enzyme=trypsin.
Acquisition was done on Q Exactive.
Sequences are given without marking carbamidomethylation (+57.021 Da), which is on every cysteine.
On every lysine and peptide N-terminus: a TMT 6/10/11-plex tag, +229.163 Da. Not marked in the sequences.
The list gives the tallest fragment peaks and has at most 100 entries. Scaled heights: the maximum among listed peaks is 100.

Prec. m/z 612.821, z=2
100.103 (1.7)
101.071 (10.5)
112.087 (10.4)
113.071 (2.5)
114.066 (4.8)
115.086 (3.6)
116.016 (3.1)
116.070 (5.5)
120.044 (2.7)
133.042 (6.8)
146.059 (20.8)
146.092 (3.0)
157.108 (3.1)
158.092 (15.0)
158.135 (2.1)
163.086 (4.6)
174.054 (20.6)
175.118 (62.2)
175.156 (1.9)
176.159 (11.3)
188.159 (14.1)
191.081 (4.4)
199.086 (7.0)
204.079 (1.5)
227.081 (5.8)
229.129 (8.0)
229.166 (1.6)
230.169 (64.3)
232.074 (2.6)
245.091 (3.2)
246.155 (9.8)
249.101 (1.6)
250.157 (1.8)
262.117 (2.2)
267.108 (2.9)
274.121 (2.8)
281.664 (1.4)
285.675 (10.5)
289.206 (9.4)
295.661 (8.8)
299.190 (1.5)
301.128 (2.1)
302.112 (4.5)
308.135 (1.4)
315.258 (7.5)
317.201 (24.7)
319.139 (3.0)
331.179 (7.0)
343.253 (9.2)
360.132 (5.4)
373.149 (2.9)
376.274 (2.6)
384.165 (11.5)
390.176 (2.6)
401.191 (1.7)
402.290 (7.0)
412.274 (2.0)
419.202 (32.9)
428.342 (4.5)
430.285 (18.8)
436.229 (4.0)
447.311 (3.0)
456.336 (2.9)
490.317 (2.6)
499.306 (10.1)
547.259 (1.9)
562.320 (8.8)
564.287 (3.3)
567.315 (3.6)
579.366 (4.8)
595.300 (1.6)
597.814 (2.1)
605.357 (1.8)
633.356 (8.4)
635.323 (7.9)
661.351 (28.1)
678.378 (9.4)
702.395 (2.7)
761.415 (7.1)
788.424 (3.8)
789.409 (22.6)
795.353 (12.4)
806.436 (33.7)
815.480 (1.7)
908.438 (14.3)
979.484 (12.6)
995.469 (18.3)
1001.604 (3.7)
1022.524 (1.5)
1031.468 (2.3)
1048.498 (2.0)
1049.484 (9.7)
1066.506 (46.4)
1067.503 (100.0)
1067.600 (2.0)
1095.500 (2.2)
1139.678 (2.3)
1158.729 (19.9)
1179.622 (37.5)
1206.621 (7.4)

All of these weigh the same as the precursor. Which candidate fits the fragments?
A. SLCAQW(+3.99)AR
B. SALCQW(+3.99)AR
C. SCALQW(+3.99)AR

Answer: A
Matched b and y ions: 12 for A, 10 for B and 9 for C.

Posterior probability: 90%
Peaks accounted for: [(101.071, "Q immonium"), (112.087, "R-NH3 immonium"), (133.042, "C(cam) immonium"), (157.108, "y(1)-H2O"), (158.092, "y(1)-NH3"), (175.118, "y(1)"), (229.129, "y(2)-NH3"), (230.169, "tag ion"), (246.155, "y(2)"), (289.206, "a(1)"), (317.201, "b(1)"), (360.132, "internal-CAQ"), (390.176, "internal-AQW(+3.99)"), (402.290, "a(2)"), (412.274, "b(2)-H2O"), (419.202, "y(3)-NH3"), (430.285, "b(2)"), (436.229, "y(3)"), (547.259, "y(4)-NH3"), (562.320, "a(3)"), (564.287, "y(4)"), (633.356, "a(4)"), (635.323, "y(5)"), (661.351, "b(4)"), (761.415, "a(5)"), (789.409, "b(5)"), (795.353, "y(6)"), (908.438, "y(7)"), (979.484, "b(6)")]